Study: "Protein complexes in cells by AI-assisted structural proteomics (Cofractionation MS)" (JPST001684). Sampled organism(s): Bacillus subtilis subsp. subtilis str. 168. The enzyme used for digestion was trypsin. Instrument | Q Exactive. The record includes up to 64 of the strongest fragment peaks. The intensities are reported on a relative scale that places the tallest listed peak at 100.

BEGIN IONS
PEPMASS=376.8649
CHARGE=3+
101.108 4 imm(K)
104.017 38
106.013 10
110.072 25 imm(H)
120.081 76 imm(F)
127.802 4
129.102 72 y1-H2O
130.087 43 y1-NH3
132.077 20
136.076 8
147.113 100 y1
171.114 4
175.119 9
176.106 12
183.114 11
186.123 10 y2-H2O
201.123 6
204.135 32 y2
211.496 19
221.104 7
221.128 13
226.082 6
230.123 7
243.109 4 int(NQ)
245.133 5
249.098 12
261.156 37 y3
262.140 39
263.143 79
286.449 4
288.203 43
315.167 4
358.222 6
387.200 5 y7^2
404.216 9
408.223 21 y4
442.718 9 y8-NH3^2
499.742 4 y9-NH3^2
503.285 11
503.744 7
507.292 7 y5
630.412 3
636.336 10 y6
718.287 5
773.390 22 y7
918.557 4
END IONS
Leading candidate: INQHEVFGGK - 99%
Molecular formula: C50H77N15O15 | Mass error: +0.5 ppm | Share of listed intensity explained: 54% | Bonds covered: 7 of 9 | Organism: Bacillus subtilis | Neutral mass: 1127.573 Da | Order taken from the database: I1-Q3